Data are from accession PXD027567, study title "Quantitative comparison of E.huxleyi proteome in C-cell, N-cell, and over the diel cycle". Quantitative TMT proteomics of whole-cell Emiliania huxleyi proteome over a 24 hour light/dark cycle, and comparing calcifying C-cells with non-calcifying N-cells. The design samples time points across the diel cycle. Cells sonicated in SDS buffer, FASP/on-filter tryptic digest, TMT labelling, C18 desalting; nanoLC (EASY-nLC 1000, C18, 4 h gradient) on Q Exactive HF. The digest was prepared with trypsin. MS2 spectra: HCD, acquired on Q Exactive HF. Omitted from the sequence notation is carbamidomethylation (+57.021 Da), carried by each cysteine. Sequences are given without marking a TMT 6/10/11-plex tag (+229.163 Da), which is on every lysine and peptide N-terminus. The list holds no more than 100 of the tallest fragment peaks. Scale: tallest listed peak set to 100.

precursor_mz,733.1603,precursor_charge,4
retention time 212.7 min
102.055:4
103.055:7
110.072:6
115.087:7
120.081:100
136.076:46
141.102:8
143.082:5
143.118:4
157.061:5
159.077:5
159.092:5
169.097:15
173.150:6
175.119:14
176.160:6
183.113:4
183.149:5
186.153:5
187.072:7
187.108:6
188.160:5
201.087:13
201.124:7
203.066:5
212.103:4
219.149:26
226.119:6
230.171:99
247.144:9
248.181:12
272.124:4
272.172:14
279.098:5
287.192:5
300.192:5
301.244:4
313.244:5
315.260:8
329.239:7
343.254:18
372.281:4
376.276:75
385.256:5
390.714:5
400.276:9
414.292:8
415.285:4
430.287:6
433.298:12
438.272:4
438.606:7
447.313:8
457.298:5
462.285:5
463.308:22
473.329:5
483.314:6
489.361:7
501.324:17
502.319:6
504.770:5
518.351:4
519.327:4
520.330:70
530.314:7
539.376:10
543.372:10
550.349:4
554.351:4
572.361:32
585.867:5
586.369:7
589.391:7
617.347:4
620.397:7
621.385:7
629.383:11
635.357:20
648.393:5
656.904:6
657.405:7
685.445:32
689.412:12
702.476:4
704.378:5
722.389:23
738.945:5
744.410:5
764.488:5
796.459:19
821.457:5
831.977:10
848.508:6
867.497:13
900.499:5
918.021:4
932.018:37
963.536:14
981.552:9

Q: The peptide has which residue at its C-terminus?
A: Lysine, i.e. K.

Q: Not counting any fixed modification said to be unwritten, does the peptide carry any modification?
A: No reportable modification.

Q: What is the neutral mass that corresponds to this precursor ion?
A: From (m/z − 1.00728) × 4 we get 2928.612 Da.

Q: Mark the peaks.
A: 376.276 y1 +K, 463.308 y2 +S, 520.330 y3 +G, 635.357 y4 +D, 722.389 y5 +S, 821.457 y6 +V, 343.254 b1 +I, 414.292 b2 +A, 501.324 b3 +S, 572.361 b4 +A, 685.445 b5 +L, 848.508 b6 +Y, 963.536 b7 +D, 689.412 b9^2 +GK, 738.945 b10^2 +V, 796.459 b11^2 +D, 831.977 b12^2 +A, 867.497 b13^2 +A, 932.018 b14^2 +E, 981.552 b15^2 +V, 502.319 y3-H2O, 617.347 y4-H2O, 704.378 y5-H2O, 483.314 b3-H2O, 554.351 b4-H2O, 315.260 a1, 473.329 a3, 115.087 AA-CO internal, 143.082 AA internal, 159.077 AS internal, 169.097 VS-H2O internal, 187.072 DA internal, 187.108 VS internal, 201.087 AE internal, 203.066 SD internal, 219.149 VF-CO internal, 247.144 VF internal, 272.124 AAE internal, 279.098 YD internal, 415.285 GK internal, 530.314 DGK internal, 629.383 DGKV internal, 102.055 E immonium, 120.081 F immonium, 136.076 Y immonium, 230.171 cleaved tag

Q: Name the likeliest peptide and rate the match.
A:
1. IASALYDGKVDAAEVFVSDGSK (confidence 99%)

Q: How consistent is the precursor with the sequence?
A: By calculation the m/z is 733.1586, which means an error of +2.3 ppm.